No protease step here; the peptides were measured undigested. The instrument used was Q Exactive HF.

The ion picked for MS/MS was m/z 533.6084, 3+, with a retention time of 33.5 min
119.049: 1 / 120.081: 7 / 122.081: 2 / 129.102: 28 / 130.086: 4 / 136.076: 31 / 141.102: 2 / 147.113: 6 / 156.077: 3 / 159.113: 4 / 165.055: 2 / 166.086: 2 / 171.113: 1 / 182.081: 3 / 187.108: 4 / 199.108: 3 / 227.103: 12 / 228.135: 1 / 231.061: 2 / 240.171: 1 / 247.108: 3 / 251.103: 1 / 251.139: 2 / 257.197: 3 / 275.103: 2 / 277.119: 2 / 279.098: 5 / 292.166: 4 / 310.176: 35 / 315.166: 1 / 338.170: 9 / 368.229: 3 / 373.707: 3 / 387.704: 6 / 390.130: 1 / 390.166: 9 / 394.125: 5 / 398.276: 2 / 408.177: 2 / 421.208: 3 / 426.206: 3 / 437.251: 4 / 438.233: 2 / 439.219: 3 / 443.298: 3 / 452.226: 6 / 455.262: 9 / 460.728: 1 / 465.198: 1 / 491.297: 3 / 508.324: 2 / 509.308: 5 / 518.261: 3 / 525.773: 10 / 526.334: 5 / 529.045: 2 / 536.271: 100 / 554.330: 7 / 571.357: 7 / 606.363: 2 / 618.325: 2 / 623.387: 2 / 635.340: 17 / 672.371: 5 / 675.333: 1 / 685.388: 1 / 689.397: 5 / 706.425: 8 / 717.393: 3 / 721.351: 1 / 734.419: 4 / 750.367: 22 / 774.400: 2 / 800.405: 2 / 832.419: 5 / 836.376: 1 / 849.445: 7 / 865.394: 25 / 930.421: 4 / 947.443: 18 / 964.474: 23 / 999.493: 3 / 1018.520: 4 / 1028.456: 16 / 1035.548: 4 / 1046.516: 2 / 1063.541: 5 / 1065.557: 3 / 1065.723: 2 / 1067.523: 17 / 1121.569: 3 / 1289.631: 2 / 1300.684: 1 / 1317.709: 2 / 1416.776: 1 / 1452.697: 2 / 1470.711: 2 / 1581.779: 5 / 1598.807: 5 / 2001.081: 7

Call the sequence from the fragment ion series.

The precursor is at m/z 533.6084, its charge is 3+, and its neutral mass is 1597.803 Da.

y series, reading in from the C-terminus, initial value water plus a proton (19.018):
y1 147.113: +128.095 = K
y2 310.176: +163.063 = Y
y3 439.219: +129.043 = E
y4 536.271: +97.052 = P
y5 635.340: +99.069 = V
y6 750.367: +115.027 = D
y7 865.394: +115.027 = D
y8 1028.456: +163.062 = Y
y 1470.711: +442.255 = an unresolved gap
Intact peptide (MH+) less the final y ion: 128.10 = K

b fragments, read from the N-terminus, starting with one proton (1.007):
b2 257.197: +256.190 = a gap consistent with K + K
b4 443.298: +186.101 = possibly S + V (order not shown)
b5 571.357: +128.059 = Q
b6 734.419: +163.062 = Y
b7 849.445: +115.026 = D
b8 964.474: +115.029 = D
b9 1063.541: +99.067 = V
b11 1289.631: +226.090 = possibly E + P (order not shown)
b12 1452.697: +163.066 = Y
MH+ - H2O - last b ion: 128.10 = K

Joining the ladders at b 257.197 and y 1470.711: 128.09 = K

Result: KK(186.101 Da)QYDDVPEYK, incomplete where a mass is shown.

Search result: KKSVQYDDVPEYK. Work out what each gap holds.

186.101 Da is SV, whose residues add up to 186.100.
Its calculated mass is 1597.799 Da, and the precursor gives 1597.803.

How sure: very high, 99%
Peak identities:
536.271 → y(4)
310.176 → y(2)
136.076 → Imm-Y
129.102 → b(2)^2
865.394 → y(7)
964.474 → b(8)
750.367 → y(6)
947.443 → b(8)-17
635.340 → y(5)
1028.456 → y(8)
227.103 → internal PE
390.166 → internal PEY
706.425 → a(6)
849.445 → b(7)
571.357 → b(5)
554.330 → b(5)-17
147.113 → y(1)
1063.541 → b(9)
1598.807 → precursor
394.125 → internal YDD
279.098 → internal YD
832.419 → b(7)-17
187.108 → internal SV
159.113 → internal SV-28
292.166 → y(2)-18
1035.548 → a(9)
734.419 → b(6)
130.086 → y(1)-17
421.208 → y(3)-18
717.393 → b(6)-17
443.298 → b(4)
199.108 → internal PE-28
439.219 → y(3)
257.197 → b(2)
518.261 → y(4)-18
1470.711 → y(12)
1289.631 → b(11)
1046.516 → b(9)-17
231.061 → internal DD
1452.697 → b(12)
315.166 → internal SVQ
240.171 → b(2)-17
228.135 → internal VQ
251.103 → internal YD-28